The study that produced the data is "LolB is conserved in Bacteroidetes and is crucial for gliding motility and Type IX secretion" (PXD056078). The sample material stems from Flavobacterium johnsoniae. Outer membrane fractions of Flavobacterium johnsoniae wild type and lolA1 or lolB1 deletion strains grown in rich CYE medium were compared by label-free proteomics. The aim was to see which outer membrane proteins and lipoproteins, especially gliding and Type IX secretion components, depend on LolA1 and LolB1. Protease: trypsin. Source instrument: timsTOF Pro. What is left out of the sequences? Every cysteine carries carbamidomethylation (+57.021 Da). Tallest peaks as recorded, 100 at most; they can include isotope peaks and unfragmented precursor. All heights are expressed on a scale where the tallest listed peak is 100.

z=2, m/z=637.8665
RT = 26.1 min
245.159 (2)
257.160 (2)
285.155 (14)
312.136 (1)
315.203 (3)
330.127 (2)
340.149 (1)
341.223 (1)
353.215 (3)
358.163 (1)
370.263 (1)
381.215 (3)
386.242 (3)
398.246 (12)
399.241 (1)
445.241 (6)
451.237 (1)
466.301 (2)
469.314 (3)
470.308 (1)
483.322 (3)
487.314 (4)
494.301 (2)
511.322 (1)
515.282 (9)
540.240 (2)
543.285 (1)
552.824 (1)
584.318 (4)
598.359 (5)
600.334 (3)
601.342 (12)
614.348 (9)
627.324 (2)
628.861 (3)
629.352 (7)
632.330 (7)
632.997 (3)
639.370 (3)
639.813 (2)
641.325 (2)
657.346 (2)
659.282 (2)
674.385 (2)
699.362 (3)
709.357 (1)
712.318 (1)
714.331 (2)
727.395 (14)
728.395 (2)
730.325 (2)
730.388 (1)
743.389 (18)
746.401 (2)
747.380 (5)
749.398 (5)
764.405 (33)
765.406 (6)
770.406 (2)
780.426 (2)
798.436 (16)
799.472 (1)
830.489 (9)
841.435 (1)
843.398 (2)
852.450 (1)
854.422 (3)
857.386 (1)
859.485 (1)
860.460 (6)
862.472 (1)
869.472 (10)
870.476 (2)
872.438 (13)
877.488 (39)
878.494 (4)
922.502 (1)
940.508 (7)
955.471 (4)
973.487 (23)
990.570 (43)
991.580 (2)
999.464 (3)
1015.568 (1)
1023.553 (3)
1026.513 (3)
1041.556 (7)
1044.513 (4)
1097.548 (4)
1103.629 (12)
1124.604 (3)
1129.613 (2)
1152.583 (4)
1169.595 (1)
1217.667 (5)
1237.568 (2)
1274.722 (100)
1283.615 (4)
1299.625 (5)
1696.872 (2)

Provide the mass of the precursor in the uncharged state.
Using (m/z − 1.00728) × 2, the mass is 1273.718 Da.

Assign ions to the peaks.
ion	m/z
y4	445.24
y5 +R	601.34
y6 +Y	764.41
y7 +L	877.49
y8 +L	990.57
b3 +GNI	285.16
b5 +LL	511.32
b6 +Y	674.39
b7 +R	830.49
y5-NH3	584.32
y6-H2O	746.40
y6-NH3	747.38
y7-H2O	859.49
y7-NH3	860.46
b4-NH3	381.22
b5-NH3	494.30
a3	257.16
precursor-H2O++	628.86
precursor-NH3++	629.35
precursor	1274.72
y6 13C	765.41
y7 13C	878.49
y8 13C	991.58

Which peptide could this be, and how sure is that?
GNILLYRPSNK, 99%
Probably mixed in: KAVVAEEAAATEEVEAAPK, charge 3, m/z 638.33; its peaks: y3 315.20, y4 386.24, b5 469.31, y5 515.28, b6 598.36, y6 614.35, b7 727.40, y7 743.39, b8 798.44, b9 869.47, y8 872.44, b10 940.51, y9 973.49, b11 1041.56, y10 1044.51